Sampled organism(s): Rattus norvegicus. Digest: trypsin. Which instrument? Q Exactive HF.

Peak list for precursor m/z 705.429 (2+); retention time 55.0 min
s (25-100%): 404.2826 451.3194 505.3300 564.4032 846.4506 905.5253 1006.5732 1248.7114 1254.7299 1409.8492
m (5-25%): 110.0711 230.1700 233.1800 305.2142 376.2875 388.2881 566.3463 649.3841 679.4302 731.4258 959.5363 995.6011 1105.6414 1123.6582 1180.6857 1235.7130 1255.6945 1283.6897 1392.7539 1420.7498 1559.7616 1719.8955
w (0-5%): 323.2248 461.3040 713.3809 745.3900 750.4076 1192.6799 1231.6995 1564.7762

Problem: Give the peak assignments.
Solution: y1 = 451.3194 | y2 = 564.4032 | y3 = 679.4302 | y5 = 905.5253 | y6 = 1006.5732 | b1 = 404.2826 | b2 = 505.3300 | b4 = 731.4258 | b5 = 846.4506 | b6 = 959.5363 | a1 = 376.2875 | prec = 1409.8492 | intact tag = 305.2142

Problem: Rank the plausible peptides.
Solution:
1. [TMTpro]-VTPEDLK[TMTpro]: 0.99

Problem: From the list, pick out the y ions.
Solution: y1, y2, y3, y5 and y6.